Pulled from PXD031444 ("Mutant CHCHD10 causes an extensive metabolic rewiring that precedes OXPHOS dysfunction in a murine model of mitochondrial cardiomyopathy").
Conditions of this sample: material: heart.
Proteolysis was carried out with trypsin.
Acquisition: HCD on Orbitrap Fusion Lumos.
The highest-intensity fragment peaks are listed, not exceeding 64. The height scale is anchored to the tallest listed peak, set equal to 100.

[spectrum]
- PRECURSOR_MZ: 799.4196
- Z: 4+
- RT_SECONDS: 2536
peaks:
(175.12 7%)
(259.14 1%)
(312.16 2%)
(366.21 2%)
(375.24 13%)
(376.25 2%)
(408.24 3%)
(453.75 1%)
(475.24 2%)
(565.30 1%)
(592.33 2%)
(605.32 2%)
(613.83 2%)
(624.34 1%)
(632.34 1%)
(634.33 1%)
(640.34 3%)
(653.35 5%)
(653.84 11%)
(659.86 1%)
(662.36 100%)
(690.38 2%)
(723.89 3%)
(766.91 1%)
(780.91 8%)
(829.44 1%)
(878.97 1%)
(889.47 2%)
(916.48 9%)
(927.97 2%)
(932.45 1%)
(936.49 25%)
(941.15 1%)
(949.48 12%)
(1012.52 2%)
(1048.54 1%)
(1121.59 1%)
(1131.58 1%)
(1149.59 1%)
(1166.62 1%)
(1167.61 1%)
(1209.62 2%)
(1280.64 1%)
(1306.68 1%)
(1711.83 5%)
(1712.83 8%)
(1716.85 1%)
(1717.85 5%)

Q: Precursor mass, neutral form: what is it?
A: Result 3193.649 Da; calc: (m/z − 1.00728) × 4.

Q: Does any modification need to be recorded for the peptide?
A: Yes. What should be reported: a TMTpro tag on the N-terminus.

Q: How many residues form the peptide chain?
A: Peptide length = 27 residues.

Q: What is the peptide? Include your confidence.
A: [+304.2071]-ASEASRPIMAQNPVDPPGRPEVTDVTR (high)

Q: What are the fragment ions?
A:
| m/z | ion |
|---|---|
| 175.12 | y1 |
| 259.14 | y2-17 |
| 312.16 | internal-PVD |
| 375.24 | y3 |
| 376.25 | b1 |
| 408.24 | internal-PPGR |
| 453.75 | b6^2 |
| 565.30 | y10^2 |
| 592.33 | b3 |
| 605.32 | y11-17^2 |
| 613.83 | y11^2 |
| 624.34 | b9^2 |
| 634.33 | internal-PPGRPE |
| 653.35 | y12-18^2 |
| 653.84 | y12-17^2 |
| 659.86 | b10^2 |
| 662.36 | y12^2 |
| 690.38 | y6 |
| 723.89 | b11^2 |
| 780.91 | b12^2 |
| 829.44 | b13^2 |
| 878.97 | b14^2 |
| 889.47 | b6-17 |
| 916.48 | y8 |
| 927.97 | b15-17^2 |
| 936.49 | b15^2 |
| 1131.58 | b19-17^2 |
| 1209.62 | y11-17 |
| 1306.68 | y12-17 |

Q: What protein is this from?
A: Titin (Ttn, A2ASS6), residues 30715 to 30741.